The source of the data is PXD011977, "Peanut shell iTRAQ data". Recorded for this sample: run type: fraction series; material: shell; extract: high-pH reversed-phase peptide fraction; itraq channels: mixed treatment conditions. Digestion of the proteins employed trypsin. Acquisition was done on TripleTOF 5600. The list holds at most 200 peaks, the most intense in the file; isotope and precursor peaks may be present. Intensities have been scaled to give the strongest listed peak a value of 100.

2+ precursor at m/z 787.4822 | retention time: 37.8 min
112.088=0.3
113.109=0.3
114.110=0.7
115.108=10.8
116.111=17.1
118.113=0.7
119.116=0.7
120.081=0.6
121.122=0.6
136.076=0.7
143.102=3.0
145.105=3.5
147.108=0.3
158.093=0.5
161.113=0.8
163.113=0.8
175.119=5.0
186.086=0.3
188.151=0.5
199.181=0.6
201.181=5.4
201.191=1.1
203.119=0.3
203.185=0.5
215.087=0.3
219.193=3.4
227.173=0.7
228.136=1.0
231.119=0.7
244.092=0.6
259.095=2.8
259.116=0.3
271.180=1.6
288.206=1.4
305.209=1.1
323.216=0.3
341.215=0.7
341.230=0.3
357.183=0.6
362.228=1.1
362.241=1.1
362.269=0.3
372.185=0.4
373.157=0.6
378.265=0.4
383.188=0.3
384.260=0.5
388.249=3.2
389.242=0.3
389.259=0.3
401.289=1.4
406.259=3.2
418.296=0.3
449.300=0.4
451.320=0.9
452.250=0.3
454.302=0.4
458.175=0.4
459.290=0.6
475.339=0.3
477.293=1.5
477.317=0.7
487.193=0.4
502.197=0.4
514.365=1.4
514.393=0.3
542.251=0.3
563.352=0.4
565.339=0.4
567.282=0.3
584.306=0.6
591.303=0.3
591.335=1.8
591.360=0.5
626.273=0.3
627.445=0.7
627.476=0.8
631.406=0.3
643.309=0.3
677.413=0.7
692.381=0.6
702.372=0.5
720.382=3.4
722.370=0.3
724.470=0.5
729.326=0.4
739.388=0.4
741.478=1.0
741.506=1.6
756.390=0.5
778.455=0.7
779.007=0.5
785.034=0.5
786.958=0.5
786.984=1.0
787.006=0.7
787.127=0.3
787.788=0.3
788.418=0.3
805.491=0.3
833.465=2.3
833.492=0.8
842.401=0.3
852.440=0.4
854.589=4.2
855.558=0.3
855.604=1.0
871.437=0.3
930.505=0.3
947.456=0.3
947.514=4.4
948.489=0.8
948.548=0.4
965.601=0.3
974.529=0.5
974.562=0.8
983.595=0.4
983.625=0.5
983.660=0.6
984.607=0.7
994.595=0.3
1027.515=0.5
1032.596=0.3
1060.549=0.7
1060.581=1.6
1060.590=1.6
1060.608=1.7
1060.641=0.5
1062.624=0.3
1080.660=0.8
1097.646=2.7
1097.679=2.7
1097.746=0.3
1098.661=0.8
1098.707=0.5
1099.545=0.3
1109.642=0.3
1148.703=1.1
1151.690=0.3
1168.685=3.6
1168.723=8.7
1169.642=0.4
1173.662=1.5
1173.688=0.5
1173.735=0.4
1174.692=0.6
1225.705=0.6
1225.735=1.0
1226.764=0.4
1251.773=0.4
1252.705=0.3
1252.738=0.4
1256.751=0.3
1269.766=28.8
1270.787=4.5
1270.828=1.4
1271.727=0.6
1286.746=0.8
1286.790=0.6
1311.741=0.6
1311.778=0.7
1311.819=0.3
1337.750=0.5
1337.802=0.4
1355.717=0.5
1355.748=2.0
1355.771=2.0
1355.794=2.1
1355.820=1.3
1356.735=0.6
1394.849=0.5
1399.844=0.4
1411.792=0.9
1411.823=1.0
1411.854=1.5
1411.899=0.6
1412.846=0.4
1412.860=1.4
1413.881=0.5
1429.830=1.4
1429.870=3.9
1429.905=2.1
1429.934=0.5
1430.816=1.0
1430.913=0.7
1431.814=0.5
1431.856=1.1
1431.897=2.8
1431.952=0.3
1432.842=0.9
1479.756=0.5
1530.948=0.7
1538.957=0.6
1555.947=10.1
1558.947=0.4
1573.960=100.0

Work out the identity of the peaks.
112.09 imm. R-NH3 | 113.11 reporter ion | 114.11 reporter ion | 115.11 reporter ion | 116.11 reporter ion | 118.11 reporter ion | 119.12 reporter ion | 121.12 reporter ion | 158.09 y1-NH3 | 175.12 y1 | 271.18 y2-NH3 | 288.21 y2 | 378.27 a1 | 384.26 y3-NH3 | 401.29 y3 | 406.26 b1 | 449.30 a2 | 459.29 b2-H2O | 477.29 b2 | 514.37 y4 | 563.35 a3 | 591.34 b3 | 627.45 y5 | 702.37 b4-H2O | 720.38 b4 | 724.47 y6-NH3 | 741.51 y6 | 833.47 b5 | 854.59 y7 | 947.51 b6 | 965.60 y8-H2O | 983.63 y8 | 1032.60 a7 | 1060.59 b7 | 1080.66 y9-NH3 | 1097.68 y9 | 1151.69 y10-NH3 | 1168.72 y10 | 1173.66 b8 | 1286.75 b9 | 1399.84 b10 | 1573.96 parent

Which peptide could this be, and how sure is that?
(+304.21)-TANELNLLILR
P(correct): 0.99

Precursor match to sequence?
theoretical_mz=787.4826; error=-0.5 ppm.